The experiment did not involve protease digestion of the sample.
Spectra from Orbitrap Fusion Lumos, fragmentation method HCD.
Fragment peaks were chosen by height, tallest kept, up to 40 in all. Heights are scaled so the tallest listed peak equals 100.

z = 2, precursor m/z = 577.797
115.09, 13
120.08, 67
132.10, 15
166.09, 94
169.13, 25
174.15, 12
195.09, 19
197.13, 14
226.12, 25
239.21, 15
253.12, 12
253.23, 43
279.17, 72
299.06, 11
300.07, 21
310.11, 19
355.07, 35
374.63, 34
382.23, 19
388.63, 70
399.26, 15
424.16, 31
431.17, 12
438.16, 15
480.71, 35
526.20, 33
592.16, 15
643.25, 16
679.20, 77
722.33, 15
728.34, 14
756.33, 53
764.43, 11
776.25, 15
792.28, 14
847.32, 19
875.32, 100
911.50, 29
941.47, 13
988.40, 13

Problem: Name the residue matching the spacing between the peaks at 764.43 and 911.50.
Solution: The match is phenylalanine (F): gap 147.07, residue mass 147.07.

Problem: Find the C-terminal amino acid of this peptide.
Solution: It is phenylalanine (F).

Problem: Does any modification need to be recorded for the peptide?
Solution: None.

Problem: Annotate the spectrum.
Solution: 166.09 -> y1 +F | 253.12 -> y2 +S | 764.43 -> y6 | 911.50 -> y7 +F | 120.08 -> imm. F

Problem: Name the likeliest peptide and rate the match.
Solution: NEFLRELSF
Confidence: firm

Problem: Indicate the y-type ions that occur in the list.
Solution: y1, y2, y6 and y7.

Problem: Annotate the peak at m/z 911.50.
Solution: m/z 911.50 corresponds to y7, i.e. the last 7 residues (FLRELSF), charge 1+.

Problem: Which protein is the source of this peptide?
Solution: Protein disulfide-isomerase A6 (PDIA6, Q15084), residues 382 to 390.